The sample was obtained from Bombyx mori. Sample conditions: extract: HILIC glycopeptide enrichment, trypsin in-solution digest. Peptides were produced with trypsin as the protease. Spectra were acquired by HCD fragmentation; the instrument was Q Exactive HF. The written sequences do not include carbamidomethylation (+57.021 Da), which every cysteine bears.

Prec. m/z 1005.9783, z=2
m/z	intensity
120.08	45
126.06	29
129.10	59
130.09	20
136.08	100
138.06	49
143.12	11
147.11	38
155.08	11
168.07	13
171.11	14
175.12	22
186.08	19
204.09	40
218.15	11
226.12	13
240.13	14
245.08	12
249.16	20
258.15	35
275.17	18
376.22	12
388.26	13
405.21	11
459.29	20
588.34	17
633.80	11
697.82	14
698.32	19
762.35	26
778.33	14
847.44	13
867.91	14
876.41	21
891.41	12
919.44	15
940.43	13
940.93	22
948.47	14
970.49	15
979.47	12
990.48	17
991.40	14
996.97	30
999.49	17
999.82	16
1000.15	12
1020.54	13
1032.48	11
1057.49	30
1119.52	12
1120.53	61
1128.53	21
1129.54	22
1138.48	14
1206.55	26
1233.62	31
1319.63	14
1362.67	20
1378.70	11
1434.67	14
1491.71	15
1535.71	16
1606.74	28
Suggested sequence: LGSFDEEIDGTCVEAIQK (99%)
PTMs: only the fixed ones
Chemical formula: C85H135N21O33S
Cleavages seen: 13 of 17
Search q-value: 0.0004
Source protein: 15-hydroxyprostaglandin dehydrogenase [NAD(+)] (A0A8R2C8Y9)
Position in protein: 209-226
Measured neutral mass: 2009.942 Da
Order not shown by the fragments: L1-G2, D9-T11, C12-V13
Labelled peaks: imm F = 120.08; y1-H2O = 129.10; y1-NH3 = 130.09; a2 = 143.12; y1 = 147.11; b2 = 171.11; b3-H2O = 240.13; b3 = 258.15; y2 = 275.17; y3 = 388.26; b4 = 405.21; y4 = 459.29; y5 = 588.34; b7 = 778.33; y7 = 847.44; b8 = 891.41; y17-H2O++ = 940.43; y17-H2O++ isotope = 940.93; p-H2O++ = 996.97; y10 = 1120.53; y11 = 1233.62; y12 = 1362.67; y13 = 1491.71; y14 = 1606.74
Another precursor seems to contribute: YIQATDLSEASQEAVEEK/2 at m/z 1005.99, with y8 = 919.44; y9 = 990.48; y10 = 1119.52; y11 = 1206.55; y12 = 1319.63; y13 = 1434.67; y14 = 1535.71